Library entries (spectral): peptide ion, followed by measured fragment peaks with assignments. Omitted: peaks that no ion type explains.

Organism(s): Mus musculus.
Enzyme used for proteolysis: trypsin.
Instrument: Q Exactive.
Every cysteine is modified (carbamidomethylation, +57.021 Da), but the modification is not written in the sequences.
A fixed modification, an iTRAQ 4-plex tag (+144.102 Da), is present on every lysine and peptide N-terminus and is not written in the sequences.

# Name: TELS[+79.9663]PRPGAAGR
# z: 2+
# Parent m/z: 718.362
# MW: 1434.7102
112.087:11 immonium R-17
145.109:6 tag ion
158.092:2 y1-17
175.119:17 y1
218.160:7 a1
226.118:2 int PGA
246.156:7 b1
347.205:3 a2
375.200:11 b2
391.225:13 y8^2
425.735:3 y9-98^2
482.278:15 y10-98^2
488.283:7 b3
511.261:2 y6-17
528.289:21 y6
557.305:8 b4-98
669.374:100 prec-98^2
781.444:3 y8
Confidence: 0.99

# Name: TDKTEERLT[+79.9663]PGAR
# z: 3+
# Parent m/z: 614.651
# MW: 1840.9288
102.055:4 immonium E
112.087:10 immonium R-17
145.109:14 tag ion
155.082:11 int PG
158.092:10 y1-17
175.119:47 y1
226.119:10 int PGA
286.151:4 y3-17
361.184:12 b2
376.730:4 y7-98^2
383.204:13 y4-17
400.230:100 y4
441.251:23 y8-98^2
483.267:5 y5-98
496.761:4 b6^2
566.295:5 b7-17^2
574.811:14 b7^2
581.991:59 prec-98^3
596.352:14 y6-98
672.873:39 b9-98^2
692.396:16 y11-98^2
863.469:9 b5
Confidence: 0.99

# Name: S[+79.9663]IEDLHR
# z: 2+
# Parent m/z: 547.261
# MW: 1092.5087
102.055:3 immonium E
110.072:54 immonium H
112.087:14 immonium R-17
145.109:11 tag ion
157.108:3 y1-18
158.092:16 y1-17
175.119:100 y1
251.151:8 int LH
284.113:6 a1
295.152:14 y2-17
312.108:12 b1
312.178:9 y2
327.215:7 b2-98
408.236:3 y3-17
425.262:63 y3
456.257:2 b3-98
498.274:15 prec-98^2
523.261:3 y4-17
540.288:12 y4
571.285:22 b4-98
651.321:3 y5-18
669.261:8 b4
669.331:8 y5
684.370:3 b5-98
782.415:15 y6
Confidence: 0.99

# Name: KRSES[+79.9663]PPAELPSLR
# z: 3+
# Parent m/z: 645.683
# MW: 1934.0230
102.055:3 immonium E
112.087:5 immonium R-17
141.102:3 int PA-28
145.109:11 tag ion
158.093:6 y1-17
167.082:3 int PS-18
169.097:3 int PA
175.119:41 y1
185.093:4 int PS
298.140:4 int PAE
298.177:3 int LPS
395.193:5 int PPAE
395.246:15 b4^2
429.756:100 b5-98^2
441.756:3 y8^2
455.264:15 y4-17
472.289:31 y4
478.282:23 b6-98^2
490.280:6 y9^2
508.278:3 int PPAEL
526.811:3 b7-98^2
562.324:3 b8-98^2
585.371:23 y5
613.023:46 prec-98^3
613.358:57 prec-98^3 iso1
626.848:20 b9-98^2
683.390:5 b10-98^2
714.411:14 y6
785.453:16 y7
858.501:17 b5-98
882.505:38 y8
979.557:39 y9
1048.583:4 y10-98
Confidence: 0.99